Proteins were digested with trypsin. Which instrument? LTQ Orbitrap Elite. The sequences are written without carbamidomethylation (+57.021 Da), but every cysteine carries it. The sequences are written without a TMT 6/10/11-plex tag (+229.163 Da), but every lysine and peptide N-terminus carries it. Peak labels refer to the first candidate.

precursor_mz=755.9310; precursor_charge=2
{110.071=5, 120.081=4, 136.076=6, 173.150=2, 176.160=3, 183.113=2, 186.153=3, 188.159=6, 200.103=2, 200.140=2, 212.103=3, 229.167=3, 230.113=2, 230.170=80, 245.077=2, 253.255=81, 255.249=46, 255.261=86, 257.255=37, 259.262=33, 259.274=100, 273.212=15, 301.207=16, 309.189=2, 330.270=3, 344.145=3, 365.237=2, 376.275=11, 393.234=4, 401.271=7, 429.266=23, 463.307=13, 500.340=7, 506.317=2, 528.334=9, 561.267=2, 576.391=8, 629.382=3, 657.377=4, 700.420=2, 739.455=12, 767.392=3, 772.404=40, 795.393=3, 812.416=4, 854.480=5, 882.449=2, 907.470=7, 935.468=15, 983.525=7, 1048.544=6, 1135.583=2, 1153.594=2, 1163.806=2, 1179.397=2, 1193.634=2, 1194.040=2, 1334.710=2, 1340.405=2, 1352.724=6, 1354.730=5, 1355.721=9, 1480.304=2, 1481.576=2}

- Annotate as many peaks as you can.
  376.275	y(1)
463.307	y(2)
576.391	y(3)
739.455	y(4)
854.480	y(5)
983.525	y(6)
301.207	b(1)
429.266	b(2)
528.334	b(3)
657.377	b(4)
772.404	b(5)
935.468	b(6)
1048.544	b(7)
1135.583	b(8)
1193.634	y(8)-NH3
273.212	a(1)
401.271	a(2)
500.340	a(3)
629.382	a(4)
907.470	a(6)
344.145	int. VED
136.076	immonium Y
230.170	intact tag

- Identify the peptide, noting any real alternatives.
  AQVEDYISK [99%]

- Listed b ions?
  b1, b2, b3, b4, b5, b6, b7 and b8.

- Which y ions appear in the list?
  y1, y2, y3, y4, y5 and y6.